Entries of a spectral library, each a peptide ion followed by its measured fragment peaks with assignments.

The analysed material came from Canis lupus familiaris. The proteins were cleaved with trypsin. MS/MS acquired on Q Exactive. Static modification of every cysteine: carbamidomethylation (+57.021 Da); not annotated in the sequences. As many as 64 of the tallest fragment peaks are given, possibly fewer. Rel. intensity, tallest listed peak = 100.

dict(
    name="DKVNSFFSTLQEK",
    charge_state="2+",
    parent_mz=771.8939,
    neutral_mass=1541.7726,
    peaks=[
    (101.072,14,"imm Q"),
    (110.072,29),
    (120.081,31,"imm F"),
    (129.103,100,"y1-H2O"),
    (130.087,13,"y1-NH3"),
    (133.086,4),
    (136.076,22),
    (143.118,8),
    (147.113,20,"y1"),
    (159.092,7),
    (173.128,39),
    (175.119,4),
    (183.149,4),
    (184.108,3),
    (187.144,13,"int. TL-CO"),
    (198.124,8),
    (201.123,27),
    (209.092,21),
    (215.139,14,"int. TL"),
    (216.134,4,"a2"),
    (226.119,54,"b2-H2O"),
    (227.102,9,"b2-NH3"),
    (227.200,10),
    (229.119,7),
    (240.134,8),
    (244.129,44,"b2"),
    (249.160,4),
    (256.166,11),
    (258.108,4,"int. QE"),
    (258.144,18,"y2-H2O"),
    (276.156,7,"y2"),
    (283.144,4),
    (315.203,7,"a3"),
    (325.187,24,"b3-H2O"),
    (343.198,31,"b3"),
    (349.151,8,"int. NSF"),
    (386.204,15,"y3-H2O"),
    (387.185,12,"y3-NH3"),
    (404.214,14,"y3"),
    (440.212,3,"b4-NH3"),
    (517.298,14,"y4"),
    (543.813,3),
    (557.812,18),
    (593.335,13),
    (593.829,4),
    (618.346,4,"y5"),
    (642.863,3),
    (705.379,12,"y6"),
    (852.450,16,"y7"),
    (853.439,12),
    (919.949,3),
    (977.554,4),
    (999.524,13,"y8"),
    (1000.499,7),
    (1000.976,10),
    (1001.478,16),
    (1041.503,4),
    (1086.557,14,"y9"),
    (1087.542,9),
    (1183.552,4),
    (1200.597,19,"y10"),
    (1202.564,4),
    (1299.650,8,"y11"),
    (1300.637,8)
]
)
Confidence: secure, 99%

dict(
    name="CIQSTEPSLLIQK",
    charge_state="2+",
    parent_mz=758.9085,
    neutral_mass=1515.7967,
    peaks=[
    (101.071,6,"imm Q"),
    (111.045,1),
    (129.067,1),
    (129.102,3,"y1-H2O"),
    (130.086,3,"y1-NH3"),
    (133.043,5,"a1"),
    (133.086,7),
    (136.076,4),
    (147.113,5,"y1"),
    (155.070,3),
    (155.118,3),
    (161.038,3),
    (183.149,1),
    (197.092,3),
    (199.169,100),
    (200.103,5),
    (207.076,1),
    (224.104,3),
    (225.087,1),
    (229.098,2),
    (230.114,1),
    (242.113,3),
    (242.150,2),
    (246.127,35,"a2"),
    (246.181,3),
    (252.098,13),
    (253.081,1),
    (258.145,3,"y2-NH3"),
    (266.112,1),
    (270.108,6),
    (274.123,7,"b2"),
    (275.170,1,"y2"),
    (280.163,1),
    (298.178,1),
    (299.061,1),
    (301.150,4),
    (323.135,10),
    (341.145,6),
    (358.176,1),
    (383.267,1),
    (388.254,3,"y3"),
    (396.226,2),
    (402.178,3,"b3"),
    (411.205,1),
    (411.260,4,"int. PSLL"),
    (412.183,1),
    (451.196,1),
    (493.238,3),
    (501.338,3,"y4"),
    (510.266,1),
    (606.324,1),
    (623.347,4),
    (631.281,1),
    (632.276,1),
    (658.388,2),
    (722.424,1),
    (798.511,5,"y7"),
    (851.481,1),
    (868.525,14),
    (925.533,4),
    (1031.578,4),
    (1042.540,4),
    (1226.654,1,"y11-NH3"),
    (1230.668,1)
]
)
Confidence: secure, 99%

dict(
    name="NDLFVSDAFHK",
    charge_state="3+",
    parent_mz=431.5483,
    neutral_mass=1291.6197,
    peaks=[
    (110.072,19,"imm H"),
    (120.073,2),
    (120.081,48,"imm F"),
    (129.102,6,"y1-H2O"),
    (130.087,2,"y1-NH3"),
    (133.086,15),
    (136.075,2),
    (143.045,2),
    (143.117,1),
    (147.113,5,"y1"),
    (149.045,5),
    (155.070,2),
    (156.077,4),
    (167.056,12),
    (169.053,5),
    (171.138,7),
    (173.129,1),
    (175.119,2),
    (177.112,2),
    (183.113,1),
    (184.072,2),
    (185.055,2),
    (199.169,44),
    (201.124,5),
    (202.083,2,"a2"),
    (208.953,14),
    (210.950,7),
    (219.150,15),
    (225.042,1),
    (229.118,2),
    (230.078,9,"b2"),
    (233.165,4),
    (239.103,7),
    (247.143,1),
    (251.642,2,"y4++"),
    (266.161,5,"y2-H2O"),
    (281.114,1),
    (284.172,9,"y2"),
    (285.135,4),
    (309.107,2),
    (343.016,5),
    (343.161,6,"b3"),
    (344.976,4),
    (352.671,2,"y6++"),
    (356.172,2,"int. AFH"),
    (359.028,8),
    (360.030,10),
    (361.027,65),
    (386.171,2),
    (395.066,2),
    (413.077,100),
    (502.277,6,"y4"),
    (530.237,2),
    (558.230,2),
    (576.242,2),
    (617.303,2,"y5"),
    (686.323,1,"y6-H2O"),
    (704.336,14,"y6"),
    (803.401,4,"y7")
]
)
Confidence: secure, 99%

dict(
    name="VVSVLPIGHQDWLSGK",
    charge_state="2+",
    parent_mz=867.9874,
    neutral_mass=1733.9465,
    peaks=[
    (103.055,7),
    (110.072,21,"imm H"),
    (120.081,61),
    (129.103,33,"y1-H2O"),
    (130.065,14),
    (130.086,14,"y1-NH3"),
    (133.086,6),
    (136.076,37),
    (143.119,5),
    (147.113,25,"y1"),
    (157.134,5),
    (159.092,47,"imm W"),
    (159.113,10),
    (170.093,13),
    (171.150,40,"a2"),
    (175.119,16),
    (183.149,18),
    (185.129,8),
    (185.165,7,"int. VL-CO"),
    (187.109,25,"y2-NH3"),
    (197.130,6),
    (199.144,58,"b2"),
    (201.124,7,"int. LS"),
    (204.135,16,"y2"),
    (213.160,7,"int. VL"),
    (216.099,17),
    (223.109,27),
    (227.103,16),
    (244.111,11),
    (251.103,18),
    (268.166,100,"b3-H2O"),
    (273.120,14),
    (286.177,53,"b3"),
    (291.166,27,"y3"),
    (300.192,14,"int. SVL"),
    (314.136,6),
    (339.240,7),
    (357.250,15,"a4"),
    (367.235,46,"b4-H2O"),
    (381.249,7,"int. LPIG"),
    (385.244,19,"b4"),
    (399.261,16,"int. VSVL"),
    (404.249,6,"y4"),
    (442.211,6),
    (496.258,7),
    (533.282,6,"int. PIGHQ"),
    (619.321,23,"y11++"),
    (648.309,12,"int. PIGHQD"),
    (675.853,5,"y12++"),
    (705.353,6,"y6"),
    (833.415,6,"y7"),
    (834.386,7),
    (839.450,15),
    (947.468,14),
    (970.469,6,"y8"),
    (1027.487,22,"y9"),
    (1034.493,5),
    (1050.540,13),
    (1112.559,7),
    (1219.633,9,"y11-H2O"),
    (1220.606,6,"y11-NH3"),
    (1237.639,70,"y11"),
    (1338.639,19),
    (1350.695,15,"y12")
]
)
Confidence: probable, 90%

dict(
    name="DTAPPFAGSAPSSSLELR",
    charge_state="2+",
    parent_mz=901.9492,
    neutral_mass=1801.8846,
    peaks=[
    (120.081,11,"imm F"),
    (126.055,3),
    (136.076,3),
    (141.102,3,"int. AP-CO"),
    (157.747,2),
    (169.097,3,"int. AP"),
    (175.120,16,"y1"),
    (186.889,2),
    (195.113,4,"int. PP"),
    (199.071,9,"b2-H2O"),
    (200.103,8),
    (212.139,3),
    (217.134,4,"int. PF-CO"),
    (227.201,5),
    (245.129,4,"int. PF"),
    (254.113,11),
    (270.109,10,"b3-H2O"),
    (288.203,12,"y2"),
    (313.186,8),
    (316.165,3,"int. PFA"),
    (342.181,16,"int. PPF"),
    (385.223,4),
    (413.219,10,"int. APPF"),
    (576.277,4),
    (628.311,3),
    (672.332,4,"a7"),
    (700.326,3,"b7"),
    (709.860,9,"y14++"),
    (749.391,4,"y15-H2O++"),
    (758.394,100,"y15++"),
    (767.376,4),
    (767.890,28),
    (888.477,31,"y8"),
    (959.503,9,"y9"),
    (1046.529,9,"y10"),
    (1103.572,37,"y11"),
    (1174.617,22,"y12"),
    (1175.595,8),
    (1321.648,8),
    (1359.138,3),
    (1418.733,26,"y14"),
    (1419.704,12)
]
)
Confidence: secure, 99%

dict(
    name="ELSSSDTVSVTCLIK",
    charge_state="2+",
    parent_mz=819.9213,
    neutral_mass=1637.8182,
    peaks=[
    (101.072,13),
    (117.066,28),
    (120.081,27),
    (129.066,13),
    (129.103,20),
    (130.087,18,"y1-NH3"),
    (133.086,7),
    (136.076,29),
    (141.102,6),
    (143.118,11),
    (144.077,16),
    (147.076,14),
    (147.113,21,"y1"),
    (157.061,17),
    (159.091,22),
    (171.113,15),
    (171.138,11),
    (175.071,11),
    (186.124,6),
    (190.064,6),
    (197.128,20),
    (198.124,14),
    (204.135,32),
    (215.139,94,"a2"),
    (216.114,14),
    (216.134,100),
    (225.123,14,"b2-H2O"),
    (227.201,30),
    (243.133,18,"b2"),
    (244.107,12),
    (244.130,34),
    (257.125,6),
    (284.160,6),
    (292.129,6),
    (301.152,58),
    (303.149,29),
    (303.203,11),
    (312.156,23,"b3-H2O"),
    (381.174,7),
    (533.315,11,"y4"),
    (584.316,50),
    (634.362,22,"y5"),
    (658.247,6),
    (731.387,26),
    (732.376,15),
    (733.418,6,"y6"),
    (859.440,19),
    (915.348,13),
    (919.516,14,"y8"),
    (987.506,28),
    (988.490,18),
    (1014.414,11),
    (1020.561,15,"y9"),
    (1085.441,6),
    (1135.575,15,"y10"),
    (1150.573,38),
    (1152.556,14),
    (1222.617,13,"y11"),
    (1309.645,17,"y12"),
    (1337.625,6),
    (1393.647,16),
    (1394.668,49),
    (1395.650,15),
    (1396.687,21,"y13")
]
)
Confidence: secure, 99%